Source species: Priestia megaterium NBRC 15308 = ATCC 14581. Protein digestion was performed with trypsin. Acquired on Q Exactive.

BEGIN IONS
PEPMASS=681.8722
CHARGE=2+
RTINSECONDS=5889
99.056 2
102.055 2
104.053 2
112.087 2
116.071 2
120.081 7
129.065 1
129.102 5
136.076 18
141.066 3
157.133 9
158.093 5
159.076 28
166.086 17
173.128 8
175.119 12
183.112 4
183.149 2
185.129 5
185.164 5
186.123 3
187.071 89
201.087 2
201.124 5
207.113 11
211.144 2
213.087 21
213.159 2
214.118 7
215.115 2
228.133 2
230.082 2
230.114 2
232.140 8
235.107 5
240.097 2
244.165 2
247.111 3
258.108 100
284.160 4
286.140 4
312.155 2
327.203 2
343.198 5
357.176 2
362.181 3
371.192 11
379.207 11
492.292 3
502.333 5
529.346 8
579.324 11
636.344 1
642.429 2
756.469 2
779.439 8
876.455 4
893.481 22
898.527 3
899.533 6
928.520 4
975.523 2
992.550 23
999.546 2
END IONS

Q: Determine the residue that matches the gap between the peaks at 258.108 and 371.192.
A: The two peaks differ by 113.084; this matches leucine or isoleucine (L/I), residue mass 113.084.

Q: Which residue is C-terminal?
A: Arginine, written R.

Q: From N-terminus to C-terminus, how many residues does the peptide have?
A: Residue count: 13.

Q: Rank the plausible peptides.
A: DAAIVNVTSIFGR (99%)

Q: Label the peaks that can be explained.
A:
ion	m/z
imm. R-NH3	112.087
imm. F	120.081
internal-AI-CO	157.133
y1-NH3	158.093
a2	159.076
internal-VT-CO	173.128
y1	175.119
internal-VT-H2O	183.112
internal-AI	185.129
internal-IV-CO	185.164
internal-VN-CO	186.123
b2	187.071
internal-VT	201.124
internal-IV	213.159
internal-VN	214.118
y2-NH3	215.115
a3	230.114
y2	232.140
b3-H2O	240.097
b3	258.108
internal-IVN	327.203
a4	343.198
y3-NH3	362.181
b4	371.192
y3	379.207
y4	492.292
y5	579.324
y7	779.439
y8-NH3	876.455
y8	893.481
y9-NH3	975.523
y9	992.550

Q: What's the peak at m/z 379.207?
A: That peak, m/z 379.207, is y3: the last 3 residues (FGR), charge 1+.